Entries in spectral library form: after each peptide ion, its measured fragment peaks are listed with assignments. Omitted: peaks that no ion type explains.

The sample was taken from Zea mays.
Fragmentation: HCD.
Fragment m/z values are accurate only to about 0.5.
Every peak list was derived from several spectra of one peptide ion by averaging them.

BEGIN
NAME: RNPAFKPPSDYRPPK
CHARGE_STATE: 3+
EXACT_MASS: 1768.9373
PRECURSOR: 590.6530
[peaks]
{136.06, 14} <Imm-Y>
{147.14, 13} <y1>
{226.21, 23} <y2-H2O>
{244.19, 100} <y2>
{249.24, 9} <y4^2>
{254.18, 7} <b2-NH3>
{341.36, 8} <y3>
{397.31, 13} <b7-H2O^2>
{406.40, 30} <b7^2>
{439.26, 13} <b4>
{480.43, 28} <y8^2>
{528.78, 58} <y9^2>
{556.09, 13} <b10^2>
{586.46, 31} <b5>
{587.47, 12} <b5+i>
{660.46, 27} <y5>
{661.51, 9} <y5+i>
{714.53, 71} <b6>
{862.53, 19} <y7>
{959.60, 45} <y8>
{960.64, 23} <y8+i>
{1056.67, 19} <y9>
{1057.58, 13} <y9+i>
END
Posterior probability: 99%

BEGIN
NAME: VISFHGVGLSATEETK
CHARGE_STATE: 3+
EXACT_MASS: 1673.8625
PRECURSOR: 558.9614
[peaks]
{120.09, 22} <Imm-F>
{147.14, 27} <y1>
{185.07, 100} <a2>
{195.06, 16} <b2-H2O>
{213.14, 34} <b2>
{231.04, 14} <y2-NH3>
{248.09, 32} <y2>
{359.14, 18} <y3-H2O>
{377.05, 14} <y3>
{429.08, 27} <b4-H2O>
{506.18, 17} <y4>
{607.19, 43} <y5>
{614.69, 37} <y12^2>
{641.28, 20} <b6>
{678.26, 29} <y6>
{732.36, 36} <y14^2>
{765.25, 45} <y7>
{766.32, 14} <y7+i>
{788.56, 24} <y15^2>
{797.40, 18} <b8>
{935.39, 33} <y9>
{936.35, 17} <y9+i>
{1091.46, 38} <y11>
{1092.52, 25} <y11+i>
END
Posterior probability: 99%

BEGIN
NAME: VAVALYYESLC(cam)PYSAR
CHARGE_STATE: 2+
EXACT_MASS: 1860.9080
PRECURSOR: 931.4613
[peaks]
{136.05, 16} <Imm-Y>
{143.25, 10} <a2>
{171.13, 30} <b2>
{175.18, 14} <y1>
{242.23, 20} <a3>
{246.26, 6} <y2>
{270.18, 29} <b3>
{313.27, 8} <a4>
{333.26, 8} <y3>
{341.28, 22} <b4>
{426.38, 8} <a5>
{454.42, 11} <b5>
{576.38, 9} <y5-NH3>
{593.42, 48} <y5>
{594.40, 9} <y5+i>
{617.46, 8} <b6>
{736.42, 6} <y6-NH3>
{753.46, 48} <y6>
{754.44, 11} <y6+i>
{866.55, 20} <y7>
{867.53, 6} <y7+i>
{953.53, 55} <y8>
{954.54, 17} <y8+i>
{1064.62, 7} <y9-H2O>
{1082.56, 56} <y9>
{1083.57, 18} <y9+i>
{1245.64, 100} <y10>
{1246.62, 36} <y10+i>
{1408.72, 89} <y11>
{1409.69, 46} <y11+i>
{1521.79, 29} <y12>
{1522.78, 14} <y12+i>
{1592.85, 13} <y13>
{1593.86, 7} <y13+i>
END
Posterior probability: 99%

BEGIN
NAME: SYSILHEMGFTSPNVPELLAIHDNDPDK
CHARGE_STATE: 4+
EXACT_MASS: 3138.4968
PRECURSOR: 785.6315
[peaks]
{136.10, 36} <Imm-Y>
{147.18, 19} <y1>
{223.19, 73} <a2>
{251.22, 23} <b2>
{262.21, 12} <y2>
{320.20, 11} <b3-H2O>
{338.26, 11} <b3>
{359.29, 72} <y3>
{360.22, 16} <y3+i>
{569.56, 14} <y10^2>
{588.40, 16} <y5>
{596.58, 19} <y16^3>
{701.51, 13} <b6>
{703.39, 20} <y6>
{739.20, 100} <y13^2>
{788.67, 18} <y14^2>
{830.53, 23} <b7>
{831.52, 12} <b7+i>
{840.50, 47} <y7>
{841.50, 21} <y7+i>
{893.94, 18} <y16^2>
{953.53, 26} <y8>
{954.54, 15} <y8+i>
{961.52, 14} <b8>
{1018.57, 30} <b9>
{1019.56, 15} <b9+i>
{1024.58, 35} <y9>
{1025.54, 19} <y9+i>
{1137.66, 27} <y10>
{1138.68, 19} <y10+i>
{1165.63, 21} <b10>
{1166.66, 15} <b10+i>
{1250.70, 14} <y11>
{1335.74, 11} <b12-H2O>
{1476.86, 61} <y13>
{1477.84, 47} <y13+i>
END
Posterior probability: 99%

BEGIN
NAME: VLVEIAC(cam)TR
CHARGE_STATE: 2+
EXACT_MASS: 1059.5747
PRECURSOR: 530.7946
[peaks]
{157.10, 11} <y1-H2O>
{175.15, 32} <y1>
{185.18, 100} <a2>
{213.17, 87} <b2>
{284.26, 10} <a3>
{312.17, 14} <b3>
{436.18, 17} <y3>
{507.24, 34} <y4>
{620.33, 44} <y5>
{621.27, 16} <y5+i>
{749.39, 65} <y6>
{750.34, 28} <y6+i>
{848.47, 71} <y7>
{849.51, 43} <y7+i>
END
Posterior probability: 99%

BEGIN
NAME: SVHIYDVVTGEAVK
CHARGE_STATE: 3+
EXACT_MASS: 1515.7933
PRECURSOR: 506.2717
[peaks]
{136.12, 17} <Imm-Y>
{147.16, 15} <y1>
{159.16, 12} <a2 or y3^2>
{187.16, 8} <b2>
{246.24, 11} <y2>
{306.26, 12} <b3-H2O>
{317.32, 14} <y3>
{324.24, 46} <b3>
{437.34, 26} <b4>
{438.36, 9} <b4+i>
{503.39, 35} <y5>
{572.39, 7} <a5>
{600.43, 10} <b5>
{604.44, 100} <y6>
{605.43, 30} <y6+i>
{703.50, 23} <y7>
{704.50, 7} <y7+i>
{715.43, 63} <b6 or y13^2>
{796.52, 10} <b7-H2O>
{814.50, 43} <b7>
{815.47, 20} <b7+i>
END
Posterior probability: 99%